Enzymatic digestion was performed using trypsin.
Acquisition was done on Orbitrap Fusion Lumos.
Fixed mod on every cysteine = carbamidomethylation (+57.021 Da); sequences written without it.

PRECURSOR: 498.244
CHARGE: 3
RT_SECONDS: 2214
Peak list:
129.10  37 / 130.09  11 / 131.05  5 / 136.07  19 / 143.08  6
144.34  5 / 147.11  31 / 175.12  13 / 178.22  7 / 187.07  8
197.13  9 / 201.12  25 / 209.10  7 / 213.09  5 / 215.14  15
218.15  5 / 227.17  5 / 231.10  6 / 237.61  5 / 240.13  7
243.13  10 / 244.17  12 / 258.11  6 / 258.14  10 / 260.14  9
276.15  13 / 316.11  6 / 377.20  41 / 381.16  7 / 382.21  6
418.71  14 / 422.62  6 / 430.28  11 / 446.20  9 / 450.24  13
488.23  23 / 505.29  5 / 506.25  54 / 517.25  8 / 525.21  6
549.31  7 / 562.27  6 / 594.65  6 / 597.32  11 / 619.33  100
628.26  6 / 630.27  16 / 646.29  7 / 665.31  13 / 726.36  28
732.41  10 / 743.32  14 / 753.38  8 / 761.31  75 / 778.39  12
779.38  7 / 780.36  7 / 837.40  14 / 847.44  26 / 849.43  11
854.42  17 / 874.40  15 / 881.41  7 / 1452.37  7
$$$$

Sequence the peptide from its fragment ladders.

Neutral mass 1491.710 Da (precursor m/z 498.244, 3+).

Series: y; read from: C-terminus; start: water plus a proton (19.018):
y1 147.11: +128.09 = K
y2 276.15: +129.04 = E
y3 377.20: +101.05 = T
y4 506.25: +129.05 = E
y5 619.33: +113.08 = L/I
y6 732.41: +113.08 = L/I
y7 847.44: +115.03 = D
MH+ minus the last y ion: 645.28 = a gap (residues unknown)

b-ion series, N-terminus onward, starting at 1.007 (a proton):
b2 260.14: +259.13 = tentatively K + M, order unknown
b 446.20: +186.06 = tentatively W, or A + D, or E + G, order unknown
b 517.25: +71.05 = A
b 646.29: +129.04 = E
b 761.31: +115.02 = D
b 874.40: +113.09 = L/I

Putting the steps together: <259.13><186.06>AEDLLETEK. This is not a full sequence. L is written for L/I.

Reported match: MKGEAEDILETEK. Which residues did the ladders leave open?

- MK: calculated 259.135, observed 259.13
- GE: calculated 186.064, observed 186.06
Peptide mass: 1491.713 Da (calculated).

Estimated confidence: very high, 99%
Assignments: 129.10 y1-H2O | 130.09 y1-NH3 | 147.11 y1 | 187.07 GE internal | 213.09 ET-H2O internal | 215.14 LE-CO internal | 227.17 IL internal | 231.10 ET internal | 243.13 LE internal | 258.11 GEA internal | 258.14 y2-H2O | 260.14 b2 | 276.15 y2 | 316.11 AED internal | 377.20 y3 | 381.16 b7 2+ | 446.20 b4 | 488.23 y4-H2O | 506.25 y4 | 517.25 b5 | 619.33 y5 | 646.29 b6 | 665.31 b12-NH3 2+ | 732.41 y6 | 761.31 b7 | 847.44 y7 | 874.40 b8